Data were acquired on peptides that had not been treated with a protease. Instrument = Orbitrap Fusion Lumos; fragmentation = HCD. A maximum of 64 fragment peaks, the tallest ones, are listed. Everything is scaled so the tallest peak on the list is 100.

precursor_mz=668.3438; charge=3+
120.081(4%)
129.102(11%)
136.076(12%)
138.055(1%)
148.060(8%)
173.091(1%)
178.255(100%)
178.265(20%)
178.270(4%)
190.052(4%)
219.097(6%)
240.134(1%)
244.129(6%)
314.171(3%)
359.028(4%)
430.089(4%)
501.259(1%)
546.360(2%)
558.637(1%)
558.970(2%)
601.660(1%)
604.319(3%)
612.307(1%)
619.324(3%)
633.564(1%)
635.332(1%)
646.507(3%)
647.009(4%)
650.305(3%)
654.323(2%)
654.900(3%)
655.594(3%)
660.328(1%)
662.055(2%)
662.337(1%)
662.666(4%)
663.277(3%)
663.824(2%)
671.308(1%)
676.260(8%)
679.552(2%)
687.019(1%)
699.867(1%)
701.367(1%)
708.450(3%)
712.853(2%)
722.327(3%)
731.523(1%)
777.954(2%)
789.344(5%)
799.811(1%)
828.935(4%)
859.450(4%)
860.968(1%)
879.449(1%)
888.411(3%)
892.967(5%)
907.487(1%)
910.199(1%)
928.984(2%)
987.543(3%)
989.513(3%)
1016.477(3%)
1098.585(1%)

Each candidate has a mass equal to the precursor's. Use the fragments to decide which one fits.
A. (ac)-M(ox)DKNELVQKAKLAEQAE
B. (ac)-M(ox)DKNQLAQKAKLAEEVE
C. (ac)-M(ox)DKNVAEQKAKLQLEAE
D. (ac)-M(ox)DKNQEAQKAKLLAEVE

Select A ((ac)-M(ox)DKNELVQKAKLAEQAE). The b and y ions that match come to 13 for A, 3 for B, 5 for C and 3 for D.

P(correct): 99%
Interpreted peaks: 148.060 (y1), 190.052 (b1), 219.097 (y2), 314.171 (internal-LAE), 647.009 (precursor-CH4SO+++), 660.328 (y6), 662.337 (precursor-H2O+++), 662.666 (precursor-NH3+++), 676.260 (b5), 789.344 (b6), 828.935 (b14++), 859.450 (y8), 888.411 (b7), 892.967 (b15++), 907.487 (y16++), 987.543 (y9), 1016.477 (b8), 1098.585 (y10-NH3)